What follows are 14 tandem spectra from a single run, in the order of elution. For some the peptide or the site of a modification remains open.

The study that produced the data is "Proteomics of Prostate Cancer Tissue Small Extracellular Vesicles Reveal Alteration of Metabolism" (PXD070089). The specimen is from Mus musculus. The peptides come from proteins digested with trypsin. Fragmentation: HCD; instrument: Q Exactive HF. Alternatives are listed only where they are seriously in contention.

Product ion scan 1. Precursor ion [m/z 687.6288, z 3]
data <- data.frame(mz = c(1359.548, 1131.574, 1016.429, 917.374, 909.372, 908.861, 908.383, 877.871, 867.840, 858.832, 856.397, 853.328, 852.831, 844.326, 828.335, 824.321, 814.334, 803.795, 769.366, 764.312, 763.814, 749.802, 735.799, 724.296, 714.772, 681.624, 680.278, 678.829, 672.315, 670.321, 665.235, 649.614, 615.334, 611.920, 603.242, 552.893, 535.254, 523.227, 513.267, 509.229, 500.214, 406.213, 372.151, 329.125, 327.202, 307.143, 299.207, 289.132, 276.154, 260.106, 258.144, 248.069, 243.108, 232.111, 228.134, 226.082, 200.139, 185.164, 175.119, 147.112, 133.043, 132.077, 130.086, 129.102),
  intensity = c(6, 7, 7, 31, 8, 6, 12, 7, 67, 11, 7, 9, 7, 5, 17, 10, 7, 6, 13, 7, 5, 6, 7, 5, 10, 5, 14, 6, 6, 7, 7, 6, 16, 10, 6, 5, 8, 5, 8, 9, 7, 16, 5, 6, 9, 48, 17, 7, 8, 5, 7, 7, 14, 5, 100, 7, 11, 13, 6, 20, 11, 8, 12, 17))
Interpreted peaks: none
Putative peptide: no peptide assigned

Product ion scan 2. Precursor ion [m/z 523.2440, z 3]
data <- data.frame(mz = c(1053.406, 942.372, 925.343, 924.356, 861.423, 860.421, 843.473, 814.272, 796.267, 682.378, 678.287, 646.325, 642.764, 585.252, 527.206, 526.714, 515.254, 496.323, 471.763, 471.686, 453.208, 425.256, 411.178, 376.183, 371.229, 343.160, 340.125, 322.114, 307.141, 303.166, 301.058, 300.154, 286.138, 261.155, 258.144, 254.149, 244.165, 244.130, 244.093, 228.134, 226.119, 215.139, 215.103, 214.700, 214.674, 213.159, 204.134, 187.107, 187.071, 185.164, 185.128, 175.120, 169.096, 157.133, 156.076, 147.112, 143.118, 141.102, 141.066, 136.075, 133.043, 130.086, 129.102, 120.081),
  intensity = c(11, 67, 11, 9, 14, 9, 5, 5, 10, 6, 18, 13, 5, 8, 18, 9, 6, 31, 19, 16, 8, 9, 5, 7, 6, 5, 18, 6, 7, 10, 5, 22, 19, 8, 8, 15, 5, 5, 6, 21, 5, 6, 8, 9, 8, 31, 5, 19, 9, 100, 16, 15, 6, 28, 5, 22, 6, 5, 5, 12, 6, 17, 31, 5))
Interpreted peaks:
  147.112 y1
  376.183 y3
  942.372 y7
  471.686 y7^2+
  585.252 y9^2+
  642.764 y10^2+
  678.287 y11^2+
  213.159 b2
  129.102 y1-H2O
  130.086 y1-NH3
  244.130 y2-H2O
  924.356 y7-H2O
  925.343 y7-NH3
  1053.406 y8-NH3
  526.714 y8-H2O^2+
  527.206 y8-NH3^2+
  185.164 a2
  157.133 int. LA-CO
  185.128 int. LA
  187.071 int. AD
  187.107 int. DV-CO
  215.103 int. DV
  226.119 int. QP
  228.134 int. VQ
  286.138 int. ADV
  300.154 int. LAD
  343.160 int. DVQ
  796.267 int. PC[Carbamidomethyl]H[Carbamidomethyl]DND
  133.043 imm C(cam)
Putative peptide: VLADVQPC[Carbamidomethyl]H[Carbamidomethyl]DNDK
Confidence in the match: 0.40
Competing matches: VLADVQPC[Carbamidomethyl]HD[Carbamidomethyl]NDK [0.30]
The fragments leave the site open.

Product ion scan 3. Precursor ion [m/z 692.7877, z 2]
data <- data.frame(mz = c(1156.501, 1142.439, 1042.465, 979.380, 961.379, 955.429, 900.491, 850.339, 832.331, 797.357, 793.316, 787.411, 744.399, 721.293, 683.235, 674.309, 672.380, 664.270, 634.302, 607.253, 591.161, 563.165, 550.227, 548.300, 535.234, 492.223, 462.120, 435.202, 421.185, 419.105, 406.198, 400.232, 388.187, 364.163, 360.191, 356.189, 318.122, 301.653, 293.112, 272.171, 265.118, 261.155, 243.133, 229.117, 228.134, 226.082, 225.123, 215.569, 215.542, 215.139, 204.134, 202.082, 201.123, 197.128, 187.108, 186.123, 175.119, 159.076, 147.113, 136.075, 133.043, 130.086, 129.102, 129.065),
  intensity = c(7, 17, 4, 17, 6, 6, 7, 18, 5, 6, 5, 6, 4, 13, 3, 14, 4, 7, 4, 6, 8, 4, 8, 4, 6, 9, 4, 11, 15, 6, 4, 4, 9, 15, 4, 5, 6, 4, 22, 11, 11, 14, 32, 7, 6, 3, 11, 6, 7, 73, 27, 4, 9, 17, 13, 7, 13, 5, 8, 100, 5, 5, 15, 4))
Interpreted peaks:
  147.113 y1
  204.134 y2
  364.163 y3
  435.202 y4
  550.227 y5
  664.270 y6
  850.339 y7
  979.380 y8
  1142.439 y9
  243.133 b2
  406.198 b3
  535.234 b4
  129.102 y1-H2O
  130.086 y1-NH3
  186.123 y2-H2O
  187.108 y2-NH3
  832.331 y7-H2O
  225.123 b2-H2O
  388.187 b3-H2O
  215.139 a2
  265.118 int. YE-CO
  293.112 int. YE
  133.043 imm C(cam)
  136.075 imm Y
Putative peptide: ELYEE[Carbamidomethyl]NDAC[Carbamidomethyl]GK
Confidence in the match: 0.35
Competing matches: ELYEEND[Carbamidomethyl]AC[Carbamidomethyl]GK [0.35]
The fragments leave the site open.

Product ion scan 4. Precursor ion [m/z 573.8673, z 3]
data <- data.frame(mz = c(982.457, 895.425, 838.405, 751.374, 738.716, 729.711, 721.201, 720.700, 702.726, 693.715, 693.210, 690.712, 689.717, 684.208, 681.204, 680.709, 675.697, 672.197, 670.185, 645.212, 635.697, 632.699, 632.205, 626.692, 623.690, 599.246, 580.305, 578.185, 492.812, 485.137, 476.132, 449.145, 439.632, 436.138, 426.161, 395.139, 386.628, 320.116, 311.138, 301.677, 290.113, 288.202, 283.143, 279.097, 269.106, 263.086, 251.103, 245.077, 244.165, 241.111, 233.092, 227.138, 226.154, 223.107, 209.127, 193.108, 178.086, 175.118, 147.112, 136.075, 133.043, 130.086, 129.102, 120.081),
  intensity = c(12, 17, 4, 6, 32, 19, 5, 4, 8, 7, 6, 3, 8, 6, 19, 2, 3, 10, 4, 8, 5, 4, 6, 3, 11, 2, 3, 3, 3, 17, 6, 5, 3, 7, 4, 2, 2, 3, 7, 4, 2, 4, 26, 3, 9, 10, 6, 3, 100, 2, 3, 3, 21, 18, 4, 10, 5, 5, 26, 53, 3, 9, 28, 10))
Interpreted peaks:
  147.112 y1
  244.165 y2
  269.106 b2
  599.246 b5
  485.137 b8^2+
  623.690 b10^2+
  681.204 b11^2+
  738.716 b12^2+
  129.102 y1-H2O
  130.086 y1-NH3
  226.154 y2-H2O
  227.138 y2-NH3
  476.132 b8-H2O^2+
  672.197 b11-H2O^2+
  729.711 b12-H2O^2+
  241.111 a2
  133.043 imm C(cam)
  136.075 imm Y
Putative peptide: HMC[Carbamidomethyl]GLC[Carbamidomethyl]GDYNDDPK, carrying a calcium ion in place of two protons (+37.947 Da) at an undetermined site
Confidence in the match: 0.90
Species: Mus musculus

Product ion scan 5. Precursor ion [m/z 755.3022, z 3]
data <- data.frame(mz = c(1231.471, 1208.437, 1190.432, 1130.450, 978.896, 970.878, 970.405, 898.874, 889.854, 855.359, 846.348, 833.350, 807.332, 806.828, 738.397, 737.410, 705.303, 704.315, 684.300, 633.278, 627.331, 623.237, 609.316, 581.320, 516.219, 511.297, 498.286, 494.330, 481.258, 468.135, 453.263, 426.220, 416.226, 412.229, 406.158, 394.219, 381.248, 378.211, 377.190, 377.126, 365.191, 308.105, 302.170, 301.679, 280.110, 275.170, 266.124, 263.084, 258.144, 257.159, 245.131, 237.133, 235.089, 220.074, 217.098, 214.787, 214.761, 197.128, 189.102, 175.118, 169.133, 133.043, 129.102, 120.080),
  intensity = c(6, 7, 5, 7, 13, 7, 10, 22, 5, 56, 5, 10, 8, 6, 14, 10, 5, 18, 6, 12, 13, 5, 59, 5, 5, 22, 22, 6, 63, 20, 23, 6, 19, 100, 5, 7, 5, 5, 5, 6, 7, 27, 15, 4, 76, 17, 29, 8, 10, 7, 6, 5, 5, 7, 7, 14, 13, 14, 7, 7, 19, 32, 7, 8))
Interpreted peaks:
  175.118 y1
  416.226 y4
  633.278 y6
  704.315 y7
  833.350 y8
  970.405 y9
  1130.450 y10
  1231.471 y11
  806.828 y15^2+
  855.359 y16^2+
  898.874 y17^2+
  978.896 y18^2+
  308.105 b2
  468.135 b3
  846.348 y16-H2O^2+
  889.854 y17-H2O^2+
  133.043 a1
  280.110 a2
  120.080 imm F
  807.332 y15^2+ iso1
Putative peptide: C[Carbamidomethyl]FC[Carbamidomethyl]SPN[Ammonia-loss]NGLTC[Carbamidomethyl]HEAGC[Carbamidomethyl]PSGR
Confidence in the match: 0.20
Competing matches: C[Carbamidomethyl]FC[Carbamidomethyl]SPNN[Ammonia-loss]GLTC[Carbamidomethyl]HEAGC[Carbamidomethyl]PSGR [0.20]
The fragments leave the site open.

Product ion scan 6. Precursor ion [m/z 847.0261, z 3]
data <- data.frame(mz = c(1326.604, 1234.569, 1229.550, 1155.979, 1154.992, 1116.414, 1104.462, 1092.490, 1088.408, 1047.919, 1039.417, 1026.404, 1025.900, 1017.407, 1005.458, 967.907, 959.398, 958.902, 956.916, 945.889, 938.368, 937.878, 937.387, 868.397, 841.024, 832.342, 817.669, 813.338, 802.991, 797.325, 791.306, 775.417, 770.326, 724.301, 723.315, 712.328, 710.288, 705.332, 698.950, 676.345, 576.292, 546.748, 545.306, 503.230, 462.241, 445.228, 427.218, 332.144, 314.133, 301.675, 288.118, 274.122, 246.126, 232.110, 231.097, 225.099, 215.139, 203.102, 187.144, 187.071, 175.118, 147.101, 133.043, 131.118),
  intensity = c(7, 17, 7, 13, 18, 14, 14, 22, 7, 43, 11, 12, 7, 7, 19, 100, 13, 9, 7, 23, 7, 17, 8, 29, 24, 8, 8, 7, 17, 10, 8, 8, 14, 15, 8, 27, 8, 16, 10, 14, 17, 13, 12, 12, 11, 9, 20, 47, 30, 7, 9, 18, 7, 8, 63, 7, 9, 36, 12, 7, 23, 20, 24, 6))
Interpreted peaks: none
Putative peptide: none found

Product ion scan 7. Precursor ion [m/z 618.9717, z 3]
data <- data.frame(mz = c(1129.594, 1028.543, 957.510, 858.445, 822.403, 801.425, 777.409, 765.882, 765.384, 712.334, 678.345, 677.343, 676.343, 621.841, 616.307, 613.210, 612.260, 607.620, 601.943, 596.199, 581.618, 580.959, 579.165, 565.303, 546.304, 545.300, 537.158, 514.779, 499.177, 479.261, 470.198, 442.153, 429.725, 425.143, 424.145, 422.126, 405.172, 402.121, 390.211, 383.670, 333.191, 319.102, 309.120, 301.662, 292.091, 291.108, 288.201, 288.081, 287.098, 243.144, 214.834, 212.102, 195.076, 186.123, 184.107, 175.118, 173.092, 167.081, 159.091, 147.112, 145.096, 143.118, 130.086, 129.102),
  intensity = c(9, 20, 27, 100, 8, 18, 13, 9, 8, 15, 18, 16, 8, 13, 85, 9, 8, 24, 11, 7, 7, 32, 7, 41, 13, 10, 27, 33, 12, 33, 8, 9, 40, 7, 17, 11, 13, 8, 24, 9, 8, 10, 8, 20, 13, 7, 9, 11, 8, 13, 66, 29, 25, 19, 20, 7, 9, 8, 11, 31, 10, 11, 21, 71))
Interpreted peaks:
  147.112 y1
  333.191 y2
  390.211 y3
  616.307 y5
  801.425 y7
  858.445 y8
  429.725 y8^2+
  957.510 y9
  479.261 y9^2+
  1028.543 y10
  514.779 y10^2+
  1129.594 y11
  565.303 y11^2+
  621.841 y12^2+
  765.384 y14^2+
  822.403 y15^2+
  580.959 y16^3+
  212.102 b2
  613.210 b5
  129.102 y1-H2O
  130.086 y1-NH3
  195.076 b2-NH3
  309.120 b3-NH3
  424.145 b4-NH3
  596.199 b5-NH3
  184.107 a2
  145.096 int. TA-CO
  173.092 int. TA
  186.123 int. GK
  243.144 int. GGK
  288.081 int. DD[Carbamidomethyl]
  402.121 int. NDD[Carbamidomethyl]
  470.198 int. PEGW
  499.177 int. PNDD[Carbamidomethyl]
  612.260 int. PNDD[Carbamidomethyl]L
  159.091 imm W
  765.882 y14^2+ iso1
Putative peptide: NPNDD[Carbamidomethyl]LTAVGGKPEGWK
Confidence in the match: 0.60
Competing matches: NPND[Carbamidomethyl]DLTAVGGKPEGWK [0.15]
The fragments leave the site open.

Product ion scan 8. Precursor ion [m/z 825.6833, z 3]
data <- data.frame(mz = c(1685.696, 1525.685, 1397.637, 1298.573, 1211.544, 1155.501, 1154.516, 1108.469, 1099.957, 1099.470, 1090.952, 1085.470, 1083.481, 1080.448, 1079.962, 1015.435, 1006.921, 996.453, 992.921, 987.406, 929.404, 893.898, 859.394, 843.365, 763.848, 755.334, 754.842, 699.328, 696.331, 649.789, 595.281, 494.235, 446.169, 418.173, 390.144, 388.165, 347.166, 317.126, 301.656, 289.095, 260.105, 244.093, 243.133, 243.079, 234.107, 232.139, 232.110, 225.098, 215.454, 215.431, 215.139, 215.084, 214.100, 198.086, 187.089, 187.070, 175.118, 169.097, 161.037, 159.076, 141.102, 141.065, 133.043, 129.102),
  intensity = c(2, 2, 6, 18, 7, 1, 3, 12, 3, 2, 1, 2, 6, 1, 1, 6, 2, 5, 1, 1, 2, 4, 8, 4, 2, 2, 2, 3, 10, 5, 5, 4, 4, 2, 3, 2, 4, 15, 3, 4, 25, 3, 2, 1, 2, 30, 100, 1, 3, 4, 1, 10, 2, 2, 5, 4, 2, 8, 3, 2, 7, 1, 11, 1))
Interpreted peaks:
  175.118 y1
  232.139 y2
  347.166 y3
  494.235 y4
  595.281 y5
  696.331 y6
  859.394 y7
  996.453 y8
  1083.481 y9
  1154.516 y10
  1211.544 y11
  1298.573 y12
  649.789 y12^2+
  1397.637 y13
  699.328 y13^2+
  1525.685 y14
  843.365 y15^2+
  893.898 y16^2+
  929.404 y17^2+
  1015.435 y19^2+
  1079.962 y20^2+
  1108.469 y21^2+
  260.105 b2
  317.126 b3
  446.169 b4
  754.842 y14-NH3^2+
  1006.921 y19-NH3^2+
  1099.470 y21-H2O^2+
  1099.957 y21-NH3^2+
  133.043 a1
  232.110 a2
  418.173 a4
  141.065 int. AS-H2O
  159.076 int. AS
  187.070 int. GE
  225.098 int. SH
  244.093 int. GEG
  289.095 int. C[Carbamidomethyl]Q
  388.165 int. C[Carbamidomethyl]QV
  390.144 int. TC[Carbamidomethyl]Q
Putative peptide: C[Carbamidomethyl]VGEGS[Formyl]ATC[Carbamidomethyl]QVSGASHYTTFDGR
Confidence in the match: 0.85
Mods: carbamidomethylation on C1, formylation on S6 and carbamidomethylation on C9
Bonds covered: 20 of 22
Species: Mus musculus

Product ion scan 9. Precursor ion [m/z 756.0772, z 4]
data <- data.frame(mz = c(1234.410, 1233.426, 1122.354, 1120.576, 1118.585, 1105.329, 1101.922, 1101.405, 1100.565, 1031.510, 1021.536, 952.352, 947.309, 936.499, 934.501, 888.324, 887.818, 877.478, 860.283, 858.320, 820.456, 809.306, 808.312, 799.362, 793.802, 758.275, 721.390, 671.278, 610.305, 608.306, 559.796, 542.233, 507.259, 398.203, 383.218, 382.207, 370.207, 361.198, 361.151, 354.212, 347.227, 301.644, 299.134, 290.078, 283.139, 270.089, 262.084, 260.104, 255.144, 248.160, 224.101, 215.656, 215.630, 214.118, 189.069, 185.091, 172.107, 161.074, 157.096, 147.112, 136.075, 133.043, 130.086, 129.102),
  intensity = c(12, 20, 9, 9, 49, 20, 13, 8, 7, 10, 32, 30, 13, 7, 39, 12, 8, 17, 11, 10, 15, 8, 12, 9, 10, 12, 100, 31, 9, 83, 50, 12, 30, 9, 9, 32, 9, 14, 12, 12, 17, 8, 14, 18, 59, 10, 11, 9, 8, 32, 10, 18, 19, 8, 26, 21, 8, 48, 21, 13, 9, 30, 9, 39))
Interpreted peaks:
  147.112 y1
  248.160 y2
  347.227 y3
  507.259 y4
  608.306 y5
  721.390 y6
  361.198 y6^2+
  820.456 y7
  877.478 y8
  934.501 y9
  1021.536 y10
  1118.585 y11
  559.796 y11^2+
  189.069 b2
  1105.329 b9
  1233.426 b10
  758.275 b13^2+
  952.352 b16^2+
  1101.405 b20^2+
  129.102 y1-H2O
  130.086 y1-NH3
  1100.565 y11-H2O
  161.074 a2
  157.096 int. GV
  185.091 int. PS
  214.118 int. GGV
  260.104 int. VC[Carbamidomethyl]
  262.084 int. TC[Carbamidomethyl]
  283.139 int. PGQ
  290.078 int. C[Carbamidomethyl]E
  299.134 int. PSGG
  361.151 int. TC[Carbamidomethyl]V
  382.207 int. PGQV
  398.203 int. PSGGV
  671.278 int. PGQVC[Carbamidomethyl]E
  133.043 imm C(cam)
Putative peptide: GMM[Oxidation]C[Carbamidomethyl]QDHS[Dehydrated]C[Carbamidomethyl]KPGQVC[Carbamidomethyl]EPSGGVLTC[Carbamidomethyl]VTK
Confidence in the match: 0.40
Competing matches: GMM[Oxidation]C[Carbamidomethyl]QD[Dehydrated]HSC[Carbamidomethyl]KPGQVC[Carbamidomethyl]EPSGGVLTC[Carbamidomethyl]VTK [0.40]
The fragments leave the site open.

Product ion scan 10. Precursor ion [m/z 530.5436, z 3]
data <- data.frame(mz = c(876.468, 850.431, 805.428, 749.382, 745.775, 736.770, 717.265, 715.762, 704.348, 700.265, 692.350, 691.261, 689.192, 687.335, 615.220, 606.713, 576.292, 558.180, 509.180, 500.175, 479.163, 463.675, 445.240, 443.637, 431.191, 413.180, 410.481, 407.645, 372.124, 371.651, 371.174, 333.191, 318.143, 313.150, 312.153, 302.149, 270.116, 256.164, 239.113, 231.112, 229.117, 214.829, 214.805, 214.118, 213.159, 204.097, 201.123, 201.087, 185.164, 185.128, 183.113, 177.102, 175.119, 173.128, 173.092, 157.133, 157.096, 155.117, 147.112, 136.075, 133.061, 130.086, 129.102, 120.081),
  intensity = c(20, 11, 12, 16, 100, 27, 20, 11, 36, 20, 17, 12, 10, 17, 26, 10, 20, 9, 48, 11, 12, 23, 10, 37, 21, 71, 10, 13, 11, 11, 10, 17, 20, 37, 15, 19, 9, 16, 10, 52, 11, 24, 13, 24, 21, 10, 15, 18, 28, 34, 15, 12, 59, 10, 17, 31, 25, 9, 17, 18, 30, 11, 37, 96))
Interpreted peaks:
  175.119 y1
  576.292 y4
  704.348 y5
  615.220 y9^2+
  717.265 y11^2+
  745.775 y12^2+
  157.096 b2
  214.118 b3
  558.180 y8-NH3^2+
  736.770 y12-H2O^2+
  129.102 a2
  302.149 int. GFP
  120.081 imm F
Putative peptide: VGGFPDC[Carbamidomethyl]DQC[Carbamidomethyl]QLR plus a calcium ion in place of two protons (+37.947 Da), site not determined
Confidence in the match: 0.90
Species: Mus musculus

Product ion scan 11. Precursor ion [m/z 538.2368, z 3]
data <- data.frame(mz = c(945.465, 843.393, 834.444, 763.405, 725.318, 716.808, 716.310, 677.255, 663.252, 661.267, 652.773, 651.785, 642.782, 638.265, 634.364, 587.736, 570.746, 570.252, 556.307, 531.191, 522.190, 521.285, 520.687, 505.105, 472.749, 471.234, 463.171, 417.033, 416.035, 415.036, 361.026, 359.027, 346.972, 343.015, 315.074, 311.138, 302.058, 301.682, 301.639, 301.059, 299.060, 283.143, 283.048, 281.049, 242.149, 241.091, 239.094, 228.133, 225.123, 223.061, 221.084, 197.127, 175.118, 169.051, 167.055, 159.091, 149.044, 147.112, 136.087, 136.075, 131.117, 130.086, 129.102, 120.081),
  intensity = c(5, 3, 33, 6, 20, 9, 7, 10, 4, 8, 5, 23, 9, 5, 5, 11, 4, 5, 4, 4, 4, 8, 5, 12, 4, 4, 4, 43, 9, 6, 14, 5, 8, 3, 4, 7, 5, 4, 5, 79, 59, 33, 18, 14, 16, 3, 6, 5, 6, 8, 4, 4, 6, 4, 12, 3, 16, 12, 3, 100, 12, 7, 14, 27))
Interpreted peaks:
  147.112 y1
  570.252 y10^2+
  651.785 y11^2+
  725.318 y12^2+
  311.138 b2
  129.102 y1-H2O
  130.086 y1-NH3
  556.307 y5-NH3
  642.782 y11-H2O^2+
  716.310 y12-H2O^2+
  716.808 y12-NH3^2+
  283.143 a2
  120.081 imm F
  136.075 imm Y
Putative peptide: YFYVQGEDQGQLK plus a calcium ion in place of two protons (+37.947 Da), site not determined
Confidence in the match: 0.40

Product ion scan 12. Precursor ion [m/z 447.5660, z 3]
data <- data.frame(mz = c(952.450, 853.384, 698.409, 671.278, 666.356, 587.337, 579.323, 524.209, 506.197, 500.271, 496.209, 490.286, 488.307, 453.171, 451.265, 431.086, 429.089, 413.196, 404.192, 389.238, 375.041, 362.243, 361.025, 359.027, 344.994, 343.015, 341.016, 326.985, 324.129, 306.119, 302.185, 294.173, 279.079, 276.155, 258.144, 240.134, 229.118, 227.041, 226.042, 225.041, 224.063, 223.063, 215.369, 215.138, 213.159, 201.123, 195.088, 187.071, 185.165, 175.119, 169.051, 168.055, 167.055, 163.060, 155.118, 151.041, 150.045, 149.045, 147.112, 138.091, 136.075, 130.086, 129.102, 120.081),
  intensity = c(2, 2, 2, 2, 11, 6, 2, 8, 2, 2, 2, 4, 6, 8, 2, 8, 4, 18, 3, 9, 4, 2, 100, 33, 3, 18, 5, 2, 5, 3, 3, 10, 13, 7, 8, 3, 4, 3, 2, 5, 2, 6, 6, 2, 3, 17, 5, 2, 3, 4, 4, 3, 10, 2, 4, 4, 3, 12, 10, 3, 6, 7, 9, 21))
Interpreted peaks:
  147.112 y1
  276.155 y2
  389.238 y3
  488.307 y4
  195.088 b2
  324.129 b3
  453.171 b4
  524.209 b5
  671.278 b6
  853.384 b8
  952.450 b9
  129.102 y1-H2O
  130.086 y1-NH3
  258.144 y2-H2O
  306.119 b3-H2O
  506.197 b5-H2O
  120.081 imm F
Putative peptide: HGEEAFS[Dehydrated]IVLEK
Confidence in the match: 0.85
Mods: dehydration on S7
Bonds covered: 9 of 11
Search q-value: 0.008
Species: Mus musculus

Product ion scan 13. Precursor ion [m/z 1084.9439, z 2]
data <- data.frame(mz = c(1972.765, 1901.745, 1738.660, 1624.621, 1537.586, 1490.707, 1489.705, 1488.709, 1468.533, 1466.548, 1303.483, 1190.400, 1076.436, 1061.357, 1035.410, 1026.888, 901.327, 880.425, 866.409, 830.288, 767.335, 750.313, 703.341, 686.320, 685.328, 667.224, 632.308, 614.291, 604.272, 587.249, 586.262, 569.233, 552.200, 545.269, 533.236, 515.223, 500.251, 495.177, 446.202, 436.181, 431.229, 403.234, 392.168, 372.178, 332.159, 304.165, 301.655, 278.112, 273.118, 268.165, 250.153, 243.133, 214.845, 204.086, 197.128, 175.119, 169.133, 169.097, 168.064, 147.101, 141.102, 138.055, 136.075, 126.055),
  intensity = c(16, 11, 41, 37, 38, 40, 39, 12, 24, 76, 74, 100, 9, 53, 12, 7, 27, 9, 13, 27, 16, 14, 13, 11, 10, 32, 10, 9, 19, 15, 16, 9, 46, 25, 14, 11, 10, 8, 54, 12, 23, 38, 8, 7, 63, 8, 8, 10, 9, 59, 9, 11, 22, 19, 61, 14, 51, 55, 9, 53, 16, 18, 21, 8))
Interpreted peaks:
  175.119 y1
  495.177 y3
  667.224 y4
  830.288 y5
  901.327 y6
  1061.357 y7
  1190.400 y8
  1303.483 y9
  1466.548 y10
  1537.586 y11
  1624.621 y12
  1738.660 y13
  1972.765 y15
  1035.410 y16^2+
  197.128 b2
  268.165 b3
  431.229 b4
  545.269 b5
  632.308 b6
  703.341 b7
  866.409 b8
  1026.888 y16-NH3^2+
  250.153 b3-H2O
  614.291 b6-H2O
  685.328 b7-H2O
  686.320 b7-NH3
  169.133 a2
  403.234 a4
  1076.436 parent-NH3^2+
  141.102 int. PA-CO
  169.097 int. PA
  243.133 int. IE
  273.118 int. NSA
  278.112 int. YN
  332.159 int. PAY
  436.181 int. AYNS
  446.202 int. PAYN
  533.236 int. PAYNS
  604.272 int. PAYNSA
  136.075 imm Y
Putative peptide: VPAYNSAYIEC[Carbamidomethyl]AYD[Carbamidomethyl]C[Carbamidomethyl]C[Carbamidomethyl]R
Confidence in the match: 0.70

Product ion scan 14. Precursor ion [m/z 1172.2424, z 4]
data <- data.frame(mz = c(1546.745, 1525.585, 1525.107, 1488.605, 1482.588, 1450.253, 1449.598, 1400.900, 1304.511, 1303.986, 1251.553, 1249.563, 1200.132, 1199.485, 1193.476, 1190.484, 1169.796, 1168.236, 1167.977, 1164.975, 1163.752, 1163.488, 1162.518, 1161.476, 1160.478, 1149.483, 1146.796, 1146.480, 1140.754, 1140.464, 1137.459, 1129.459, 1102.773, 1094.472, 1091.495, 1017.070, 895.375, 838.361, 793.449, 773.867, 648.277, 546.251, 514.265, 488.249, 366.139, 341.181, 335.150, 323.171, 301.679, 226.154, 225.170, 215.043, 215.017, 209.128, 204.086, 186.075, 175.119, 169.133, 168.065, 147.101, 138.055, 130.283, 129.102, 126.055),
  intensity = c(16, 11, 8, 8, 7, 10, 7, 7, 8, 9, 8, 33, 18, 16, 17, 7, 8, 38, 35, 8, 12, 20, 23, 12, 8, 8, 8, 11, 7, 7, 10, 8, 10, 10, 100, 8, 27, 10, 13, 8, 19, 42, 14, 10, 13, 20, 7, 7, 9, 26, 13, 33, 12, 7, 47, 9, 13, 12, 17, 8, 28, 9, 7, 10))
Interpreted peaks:
  175.119 y1
  335.150 y2
  838.361 y6
  895.375 y7
  1091.495 y9
  546.251 y9^2+
  1249.563 y11
  1546.745 y14
  773.867 y14^2+
  226.154 b2
  341.181 b3
  488.249 b4
  648.277 b5
  1146.480 b29^3+
  209.128 b2-NH3
  323.171 b3-H2O
  1167.977 parent-NH3^4+
  1168.236 parent-NH3^4+ iso1
Putative peptide: KPDFC[Carbamidomethyl]PLQC[Carbamidomethyl]PAHSHYQLC[Carbamidomethyl]GDSC[Carbamidomethyl]PVSC[Carbamidomethyl]PSLSAPVGC[Carbamidomethyl]ETIC[Carbamidomethyl]R, carrying a calcium ion in place of two protons (+37.947 Da) at an undetermined site
Confidence in the match: 0.40